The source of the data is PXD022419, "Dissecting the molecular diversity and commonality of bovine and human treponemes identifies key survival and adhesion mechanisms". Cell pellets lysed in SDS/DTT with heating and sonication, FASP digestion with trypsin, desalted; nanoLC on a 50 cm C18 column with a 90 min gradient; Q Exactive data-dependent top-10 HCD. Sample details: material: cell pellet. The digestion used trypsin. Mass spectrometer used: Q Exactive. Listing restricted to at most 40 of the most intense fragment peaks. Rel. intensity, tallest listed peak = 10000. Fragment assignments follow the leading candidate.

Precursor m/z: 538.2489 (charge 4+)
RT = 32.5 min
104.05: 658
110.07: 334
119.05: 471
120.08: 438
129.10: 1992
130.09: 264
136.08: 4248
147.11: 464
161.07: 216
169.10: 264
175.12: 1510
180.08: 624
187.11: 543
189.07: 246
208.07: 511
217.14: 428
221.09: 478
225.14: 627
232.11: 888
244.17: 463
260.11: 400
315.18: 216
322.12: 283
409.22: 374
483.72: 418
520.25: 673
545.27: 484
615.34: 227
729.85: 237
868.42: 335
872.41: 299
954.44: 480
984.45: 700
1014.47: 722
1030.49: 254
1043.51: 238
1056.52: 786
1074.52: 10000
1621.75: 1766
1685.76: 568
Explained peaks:
y1: 175.12
y14: 1685.76
b2: 221.09
y5-CH4SO: 545.27
y14-CH4SO: 1621.75
immonium M: 104.05
immonium Y: 136.08
Peptide: YGMIYVDRDNEGKGTM[Oxidation]ER
Certainty: low
Other candidates: YGM[Oxidation]IYVDRDNEGKGTMER, very low
The site of the modification is ambiguous.